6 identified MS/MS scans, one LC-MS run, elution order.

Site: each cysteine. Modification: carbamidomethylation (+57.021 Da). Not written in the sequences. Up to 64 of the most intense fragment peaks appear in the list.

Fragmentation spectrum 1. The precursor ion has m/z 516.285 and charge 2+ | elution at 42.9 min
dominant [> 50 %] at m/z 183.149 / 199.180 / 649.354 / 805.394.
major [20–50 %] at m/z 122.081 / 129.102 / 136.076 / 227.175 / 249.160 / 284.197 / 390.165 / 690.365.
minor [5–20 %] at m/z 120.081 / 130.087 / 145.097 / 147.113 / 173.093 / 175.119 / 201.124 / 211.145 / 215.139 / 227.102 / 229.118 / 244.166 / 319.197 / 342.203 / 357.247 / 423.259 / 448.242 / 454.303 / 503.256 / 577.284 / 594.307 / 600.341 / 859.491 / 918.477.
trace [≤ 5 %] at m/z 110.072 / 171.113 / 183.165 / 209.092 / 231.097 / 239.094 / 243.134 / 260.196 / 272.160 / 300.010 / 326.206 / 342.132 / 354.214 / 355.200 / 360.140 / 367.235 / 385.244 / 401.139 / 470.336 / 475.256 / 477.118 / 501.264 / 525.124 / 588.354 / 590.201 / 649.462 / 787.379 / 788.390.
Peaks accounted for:
147.113,y1 +K
319.197,y3 +TA
448.242,y4 +E
577.284,y5 +E
690.365,y6 +L
805.394,y7 +D
918.477,y8 +L
227.175,b2 +LL
342.203,b3 +D
129.102,y1-H2O
130.087,y1-NH3
201.124,y2-NH3
787.379,y7-H2O
199.180,a2
342.132,int EET-H2O
360.140,int EET
Peptide: LLDLEETAK
How sure: 0.99
Also possible: none

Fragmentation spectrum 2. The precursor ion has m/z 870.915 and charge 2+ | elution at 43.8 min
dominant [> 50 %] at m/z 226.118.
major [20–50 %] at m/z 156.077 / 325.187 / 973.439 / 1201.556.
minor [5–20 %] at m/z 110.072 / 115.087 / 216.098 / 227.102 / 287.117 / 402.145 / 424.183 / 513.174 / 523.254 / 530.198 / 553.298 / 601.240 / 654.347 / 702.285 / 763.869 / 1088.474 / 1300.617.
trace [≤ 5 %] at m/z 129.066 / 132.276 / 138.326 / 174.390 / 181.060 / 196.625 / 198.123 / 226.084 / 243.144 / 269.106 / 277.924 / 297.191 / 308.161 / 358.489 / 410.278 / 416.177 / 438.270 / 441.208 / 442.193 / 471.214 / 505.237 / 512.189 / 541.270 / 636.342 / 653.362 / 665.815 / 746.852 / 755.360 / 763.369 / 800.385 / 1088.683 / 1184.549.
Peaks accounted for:
156.077,y1 +H
287.117,y2 +M
402.145,y3 +D
530.198,y4 +Q
601.240,y5 +A
702.285,y6 +T
973.439,y9 +TGL
1088.474,y10 +D
1201.556,y11 +L
1300.617,y12 +V
763.369,y14++ +PQ
216.098,b2 +TN
441.208,b4 +PQ
653.362,b6 +VL
269.106,y2-H2O
512.189,y4-H2O
513.174,y4-NH3
424.183,b4-NH3
523.254,b5-NH3
636.342,b6-NH3
198.123,int PQ-CO
226.118,int PQ
325.187,int PQV
416.177,int TAQD
438.270,int PQVL
553.298,int PQVLD
654.347,int PQVLDT
110.072,imm. H
Peptide: TNPQVLDTGLTAQDMH
How sure: 0.99
Also possible: none

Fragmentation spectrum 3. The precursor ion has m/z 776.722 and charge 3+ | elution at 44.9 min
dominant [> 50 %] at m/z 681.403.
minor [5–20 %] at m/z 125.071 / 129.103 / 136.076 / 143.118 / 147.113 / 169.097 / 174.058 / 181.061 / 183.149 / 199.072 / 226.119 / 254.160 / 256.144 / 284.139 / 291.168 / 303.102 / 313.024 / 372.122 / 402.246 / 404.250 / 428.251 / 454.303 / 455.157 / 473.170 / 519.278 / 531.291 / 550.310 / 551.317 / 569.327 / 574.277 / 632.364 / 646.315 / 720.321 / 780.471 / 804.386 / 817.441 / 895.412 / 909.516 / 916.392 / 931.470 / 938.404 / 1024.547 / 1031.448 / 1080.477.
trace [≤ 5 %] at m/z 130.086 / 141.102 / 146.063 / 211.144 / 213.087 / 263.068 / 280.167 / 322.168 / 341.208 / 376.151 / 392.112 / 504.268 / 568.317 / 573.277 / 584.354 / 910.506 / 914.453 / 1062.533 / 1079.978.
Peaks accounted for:
428.251,y4
584.354,y5 +R
681.403,y6 +P
341.208,y6++
780.471,y7 +V
909.516,y8 +E
1024.547,y9 +D
169.097,b2 +AP
569.327,b6
504.268,y9-NH3++
551.317,b6-H2O
141.102,a2
392.112,int M(ox)DE
550.310,int PRPQA
Peptide: APLSTVSANTTNM(ox)DEVPRPQAL
How sure: 0.90
Also possible: none

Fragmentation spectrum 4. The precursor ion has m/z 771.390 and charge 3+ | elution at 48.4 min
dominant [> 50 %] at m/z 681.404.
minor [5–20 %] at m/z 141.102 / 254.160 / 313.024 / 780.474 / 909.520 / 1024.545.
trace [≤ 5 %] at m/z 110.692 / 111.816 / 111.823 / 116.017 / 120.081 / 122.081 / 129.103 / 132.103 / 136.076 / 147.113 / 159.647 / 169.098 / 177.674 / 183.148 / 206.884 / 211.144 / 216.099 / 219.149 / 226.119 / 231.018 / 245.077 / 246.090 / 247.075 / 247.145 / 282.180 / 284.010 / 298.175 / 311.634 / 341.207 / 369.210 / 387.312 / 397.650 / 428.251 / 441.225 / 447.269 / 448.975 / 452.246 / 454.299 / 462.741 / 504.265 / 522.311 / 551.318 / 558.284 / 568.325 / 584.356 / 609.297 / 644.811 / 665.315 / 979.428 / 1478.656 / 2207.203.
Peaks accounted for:
132.103,y1 +L
428.251,y4 +PQA
584.356,y5 +R
681.404,y6 +P
341.207,y6++
780.474,y7 +V
909.520,y8 +E
1024.545,y9 +D
169.098,b2 +AP
282.180,b3 +L
369.210,b4 +S
504.265,y9-NH3++
452.246,b5-H2O
551.318,b6-H2O
141.102,a2
183.148,int PL-CO
211.144,int PL
216.099,int NT
226.119,int PQ
245.077,int DE
246.090,int NM
247.075,int MD
254.160,int PR
298.175,int PLS
Peptide: APLSTVSANTTNMDEVPRPQAL
How sure: 0.90
Also possible: none

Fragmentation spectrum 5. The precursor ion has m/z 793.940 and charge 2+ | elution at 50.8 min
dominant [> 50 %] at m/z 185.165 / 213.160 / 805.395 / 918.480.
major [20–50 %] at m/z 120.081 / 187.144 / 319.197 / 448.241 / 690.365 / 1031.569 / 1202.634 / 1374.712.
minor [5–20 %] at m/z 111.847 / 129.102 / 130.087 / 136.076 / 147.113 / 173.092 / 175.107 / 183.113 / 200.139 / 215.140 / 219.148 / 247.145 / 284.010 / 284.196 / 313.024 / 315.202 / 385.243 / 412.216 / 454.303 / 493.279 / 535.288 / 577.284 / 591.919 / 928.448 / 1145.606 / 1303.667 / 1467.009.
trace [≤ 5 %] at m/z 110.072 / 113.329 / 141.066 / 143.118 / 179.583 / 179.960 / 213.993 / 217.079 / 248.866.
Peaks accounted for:
147.113,y1 +K
319.197,y3 +TA
448.241,y4 +E
577.284,y5 +E
690.365,y6 +L
805.395,y7 +D
918.480,y8 +L
1031.569,y9 +L
1145.606,y10 +N
1202.634,y11 +G
1303.667,y12 +T
1374.712,y13 +A
213.160,b2 +LV
284.196,b3 +A
385.243,b4 +T
129.102,y1-H2O
130.087,y1-NH3
200.139,y2-H2O
185.165,a2
173.092,int AT
Peptide: LVATGNLLDLEETAK
How sure: 0.99
Also possible: none

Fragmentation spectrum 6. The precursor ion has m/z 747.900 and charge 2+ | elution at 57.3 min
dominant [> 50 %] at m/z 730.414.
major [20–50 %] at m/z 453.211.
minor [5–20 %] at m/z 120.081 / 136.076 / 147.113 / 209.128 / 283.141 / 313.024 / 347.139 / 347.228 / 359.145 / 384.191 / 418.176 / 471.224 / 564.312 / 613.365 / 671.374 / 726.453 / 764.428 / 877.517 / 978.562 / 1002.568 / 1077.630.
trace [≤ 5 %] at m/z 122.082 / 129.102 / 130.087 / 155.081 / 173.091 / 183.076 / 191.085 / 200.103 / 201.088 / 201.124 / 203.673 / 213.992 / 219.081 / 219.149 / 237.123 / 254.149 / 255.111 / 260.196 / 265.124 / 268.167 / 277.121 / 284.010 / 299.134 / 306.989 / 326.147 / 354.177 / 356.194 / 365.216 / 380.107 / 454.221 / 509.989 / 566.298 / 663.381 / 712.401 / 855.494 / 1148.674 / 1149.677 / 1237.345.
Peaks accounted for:
147.113,y1 +K
365.216,y3 +AF
564.312,y5 +AQ
663.381,y6 +V
764.428,y7 +T
877.517,y8 +L
978.562,y9 +T
1077.630,y10 +V
1148.674,y11 +A
219.081,b2 +M(ox)A
347.139,b3 +Q
418.176,b4 +A
129.102,y1-H2O
130.087,y1-NH3
155.081,b2-CH4SO
283.141,b3-CH4SO
354.177,b4-CH4SO
191.085,a2
120.081,imm. F
1149.677,y11 isotope
Peptide: M(ox)AQAVTLTVAQAFK
How sure: 0.90
Also possible: none

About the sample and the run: Sample origin: Homo sapiens. MS/MS fragmentation: HCD.